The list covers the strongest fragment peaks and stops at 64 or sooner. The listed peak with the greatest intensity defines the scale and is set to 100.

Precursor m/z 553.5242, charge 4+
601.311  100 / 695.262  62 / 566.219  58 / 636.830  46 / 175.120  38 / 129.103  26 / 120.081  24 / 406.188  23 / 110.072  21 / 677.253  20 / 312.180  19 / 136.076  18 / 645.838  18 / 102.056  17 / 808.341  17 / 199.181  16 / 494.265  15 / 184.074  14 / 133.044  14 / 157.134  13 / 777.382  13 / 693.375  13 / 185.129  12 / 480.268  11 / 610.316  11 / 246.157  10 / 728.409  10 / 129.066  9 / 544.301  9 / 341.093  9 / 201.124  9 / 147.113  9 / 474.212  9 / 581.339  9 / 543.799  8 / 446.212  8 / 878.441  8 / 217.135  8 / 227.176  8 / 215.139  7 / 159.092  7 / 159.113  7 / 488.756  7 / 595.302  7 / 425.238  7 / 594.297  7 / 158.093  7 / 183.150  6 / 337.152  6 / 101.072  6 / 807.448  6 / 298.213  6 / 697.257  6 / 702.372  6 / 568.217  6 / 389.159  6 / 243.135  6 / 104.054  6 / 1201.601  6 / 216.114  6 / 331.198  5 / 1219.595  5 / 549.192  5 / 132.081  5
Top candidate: EPQHFRPLVDALLEC[+57.0215]C[+57.0215]AR
Assignment confidence: 90%
Formula: C95H151N29O28S2
Precursor mass error: -2.2 ppm
Share of listed intensity explained: 72%
Cleavages seen: 8 of 17
From protein: Karyopherin (NCU06355, Q7S9V1)
Position in protein: 312-329
Organism: Neurospora crassa
Neutral mass: 2210.068 Da
Explained peaks: y_1 175.12, y_2 246.16, y_3 406.19, y_4 566.22, y_5 695.26, y_6 808.34, b_10^2+ 610.32, b_11^2+ 645.84, b_12^2+ 702.37, y_1-NH3 158.09, y_3-NH3 389.16, y_4-NH3 549.19, y_5-H2O 677.25, b_3-H2O 337.15, b_4-H2O 474.21, b_6-H2O 777.38, b_8-H2O^2+ 494.27, b_9-H2O^2+ 543.80, b_10-H2O^2+ 601.31, b_11-H2O^2+ 636.83, b_12-H2O^2+ 693.38, a_1 102.06, int(AL-CO) 157.13, int(AL) 185.13, int(LL-CO) 199.18, int(LE-CO) 215.14, int(LL) 227.18, int(LE) 243.14, int(ALL) 298.21, int(PLVD) 425.24, imm. Q 101.07, imm. H 110.07, imm. F 120.08, imm. C(cam) 133.04, b_9-H2O^2+ isotope 544.30

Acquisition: The sample was taken from Neurospora crassa. The sample: strain: FGSC 2489; genotype: wild type; medium: Vogel's salts, pre-grown on 2% sucrose; treatment: D-xylose; dose: 2 mM; time: 2 minute. Digestion was done with trypsin. Acquisition instrument: Q Exactive.